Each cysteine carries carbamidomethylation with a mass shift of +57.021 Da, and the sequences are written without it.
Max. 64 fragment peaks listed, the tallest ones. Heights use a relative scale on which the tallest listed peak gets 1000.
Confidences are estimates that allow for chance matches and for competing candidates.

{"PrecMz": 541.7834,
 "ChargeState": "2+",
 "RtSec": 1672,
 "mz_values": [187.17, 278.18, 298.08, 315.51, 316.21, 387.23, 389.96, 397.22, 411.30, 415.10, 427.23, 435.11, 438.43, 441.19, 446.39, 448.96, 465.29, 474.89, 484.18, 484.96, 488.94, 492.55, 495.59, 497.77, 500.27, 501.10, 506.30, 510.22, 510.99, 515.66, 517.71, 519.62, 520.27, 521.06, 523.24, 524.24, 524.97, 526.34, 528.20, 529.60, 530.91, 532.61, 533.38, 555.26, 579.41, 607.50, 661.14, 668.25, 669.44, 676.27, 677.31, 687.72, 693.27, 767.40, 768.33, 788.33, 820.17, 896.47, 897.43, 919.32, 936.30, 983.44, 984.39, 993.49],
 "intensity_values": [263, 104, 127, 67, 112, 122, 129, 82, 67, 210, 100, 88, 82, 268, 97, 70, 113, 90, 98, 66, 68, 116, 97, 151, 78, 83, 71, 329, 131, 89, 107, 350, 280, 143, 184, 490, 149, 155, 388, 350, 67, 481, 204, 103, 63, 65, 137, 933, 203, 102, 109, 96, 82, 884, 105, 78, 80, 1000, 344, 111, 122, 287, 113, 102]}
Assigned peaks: y2 +MK = 278.18, y3 +Y = 441.19, y4 +N = 555.26, y5 +L = 668.25, y6 +V = 767.40, y7 +E = 896.47, y7++ = 448.96, y8 +S = 983.44, b2 +VS = 187.17, b3 +E = 316.21, b4 +V = 415.10, b5 +L = 528.20, b8 +NYM = 936.30, b3-H2O = 298.08, b4-H2O = 397.22, b5-H2O = 510.22, b7-NH3 = 788.33, b8-NH3 = 919.32, a5 = 500.27, parent-H2O++ = 532.61, y5 isotope = 669.44, y6 isotope = 768.33, y7 isotope = 897.43, y8 isotope = 984.39
Best match: VSEVLNYMK
ID confidence: firm
Mods: none | Formula: C48H79N11O15S | Theoretical neutral mass: 1081.5478 Da | Mass error: +4.1 ppm | Intensity explained: 56% | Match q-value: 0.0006 | Protein: Acid phosphatase, putative (Tb10.6k15.3720, Q38AR1) | Position in protein: 204-212 | Organism: Trypanosoma brucei | Stretches of unproven order: none

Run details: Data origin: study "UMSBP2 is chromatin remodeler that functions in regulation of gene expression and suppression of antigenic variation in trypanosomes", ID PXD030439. Source organism: Trypanosoma brucei. The sample: material: cell lysate; treatment: affinity pull-down with TbUMSBP2 bait; extract: high-salt eluate, SDS-PAGE gel band, tryptic digest. Proteolytic enzyme: trypsin. Instrument: LTQ Orbitrap (fragmentation by CID). Low-resolution MS/MS; allow 0.5 m/z on fragment masses.